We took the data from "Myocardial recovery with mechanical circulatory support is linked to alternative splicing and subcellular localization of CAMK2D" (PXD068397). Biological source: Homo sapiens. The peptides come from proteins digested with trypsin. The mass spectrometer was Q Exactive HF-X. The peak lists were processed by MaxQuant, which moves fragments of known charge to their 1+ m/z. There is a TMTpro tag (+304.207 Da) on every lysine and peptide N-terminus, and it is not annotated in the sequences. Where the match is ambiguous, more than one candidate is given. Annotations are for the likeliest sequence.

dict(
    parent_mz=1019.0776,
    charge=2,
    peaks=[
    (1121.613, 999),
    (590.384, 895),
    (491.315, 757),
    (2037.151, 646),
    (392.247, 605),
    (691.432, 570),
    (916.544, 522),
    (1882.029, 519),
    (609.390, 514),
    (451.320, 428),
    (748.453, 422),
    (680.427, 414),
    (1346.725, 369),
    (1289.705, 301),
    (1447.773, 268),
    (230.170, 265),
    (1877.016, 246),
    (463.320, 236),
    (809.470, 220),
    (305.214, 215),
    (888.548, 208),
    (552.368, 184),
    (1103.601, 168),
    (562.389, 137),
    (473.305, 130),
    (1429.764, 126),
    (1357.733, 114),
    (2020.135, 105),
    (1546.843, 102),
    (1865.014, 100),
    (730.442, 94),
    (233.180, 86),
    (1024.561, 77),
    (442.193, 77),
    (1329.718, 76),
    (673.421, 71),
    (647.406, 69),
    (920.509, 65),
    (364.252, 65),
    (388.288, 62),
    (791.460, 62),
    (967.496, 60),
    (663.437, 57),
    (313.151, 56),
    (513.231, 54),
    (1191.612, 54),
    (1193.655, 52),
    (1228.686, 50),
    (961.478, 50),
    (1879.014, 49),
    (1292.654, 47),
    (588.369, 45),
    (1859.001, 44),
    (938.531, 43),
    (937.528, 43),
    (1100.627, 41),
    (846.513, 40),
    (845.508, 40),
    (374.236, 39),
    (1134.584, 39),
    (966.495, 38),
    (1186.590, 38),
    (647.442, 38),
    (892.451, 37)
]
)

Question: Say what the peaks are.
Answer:
- y8, 1121.613
- b3, 590.384
- b2, 491.315
- precursor, 2037.151
- b1, 392.247
- b4, 691.432
- b7, 916.544
- y3, 609.390
- y1, 451.320
- b5, 748.453
- y4, 680.427
- y11, 1346.725
- y10, 1289.705
- y12, 1447.773
- a2, 463.320
- y5, 809.470
- whole tag, 305.214
- a7, 888.548
- y2, 552.368
- y8-H2O, 1103.601
- a3, 562.389
- b2-H2O, 473.305
- y12-H2O, 1429.764
- b11, 1357.733
- y13, 1546.843
- b5-H2O, 730.442
- y7, 1024.561
- int(PSQE), 442.193
- b4-H2O, 673.421
- y6-NH3, 920.509
- a1, 364.252
- y5-H2O, 791.460
- a4, 663.437
- int(PSQ), 313.151
- int(PSQEA), 513.231
- b10, 1228.686
- y6 iso1, 938.531
- y6, 937.528
- b9, 1100.627
- b6 iso1, 846.513
- b6, 845.508

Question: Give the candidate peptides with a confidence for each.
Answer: SVVTGPAPSQEAGTK (almost certain)

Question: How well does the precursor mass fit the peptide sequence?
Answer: Theoretical m/z 1019.0772; mass error +0.4 ppm.

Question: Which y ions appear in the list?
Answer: y1, y2, y3, y4, y5, y6, y7, y8, y10, y11, y12 and y13.

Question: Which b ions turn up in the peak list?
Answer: b1, b2, b3, b4, b5, b6, b7, b9, b10 and b11.